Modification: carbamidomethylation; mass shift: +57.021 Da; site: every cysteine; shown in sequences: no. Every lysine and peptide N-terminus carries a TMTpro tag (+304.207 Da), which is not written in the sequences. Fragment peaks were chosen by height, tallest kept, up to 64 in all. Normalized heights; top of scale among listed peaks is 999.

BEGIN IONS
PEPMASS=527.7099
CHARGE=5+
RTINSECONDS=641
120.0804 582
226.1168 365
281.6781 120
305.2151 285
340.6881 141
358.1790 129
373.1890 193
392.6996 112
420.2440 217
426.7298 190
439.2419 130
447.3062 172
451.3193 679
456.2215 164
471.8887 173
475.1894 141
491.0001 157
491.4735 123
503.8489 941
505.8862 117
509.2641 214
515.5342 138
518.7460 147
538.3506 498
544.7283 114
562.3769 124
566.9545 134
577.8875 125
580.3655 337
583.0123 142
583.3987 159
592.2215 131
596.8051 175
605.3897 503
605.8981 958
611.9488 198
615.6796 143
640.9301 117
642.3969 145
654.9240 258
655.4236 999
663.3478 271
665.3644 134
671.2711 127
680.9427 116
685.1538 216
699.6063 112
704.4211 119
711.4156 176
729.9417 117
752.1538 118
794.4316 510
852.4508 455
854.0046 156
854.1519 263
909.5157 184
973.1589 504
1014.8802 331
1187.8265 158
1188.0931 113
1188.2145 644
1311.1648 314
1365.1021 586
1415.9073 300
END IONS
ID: KGVLFGVPGAFTPGCSK (90%)
PTMs: only the fixed ones
Theoretical neutral mass: 2633.5185 Da
Precursor mass error: -2.0 ppm
Intensity explained: 40%
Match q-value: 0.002
Protein's organism: Homo sapiens
Precursor neutral mass: 2633.513 Da
Assigned peaks:
m/z 451.3193: y1
m/z 538.3506: y2
m/z 852.4508: y5
m/z 426.7298: y5++
m/z 663.3478: y10++
m/z 447.3062: b3++
m/z 503.8489: b4++
m/z 605.8981: b6++
m/z 655.4236: b7++
m/z 340.6881: y3-H2O++
m/z 226.1168: internal-PGA
m/z 373.1890: internal-PGAF
m/z 120.0804: imm F
m/z 305.2151: whole tag

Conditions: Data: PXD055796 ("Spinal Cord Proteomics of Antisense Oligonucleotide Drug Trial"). The sample analysed here came from Homo sapiens. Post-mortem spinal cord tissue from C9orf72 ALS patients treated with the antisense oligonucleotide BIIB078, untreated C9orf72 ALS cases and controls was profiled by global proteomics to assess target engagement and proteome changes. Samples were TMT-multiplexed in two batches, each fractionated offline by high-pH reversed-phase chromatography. Sample details: run type: fraction series; material: spinal cord tissue; extract: high-pH reversed-phase peptide fraction; fraction: 60. Protease: trypsin. Instrument: Orbitrap Astral; fragmentation: HCD.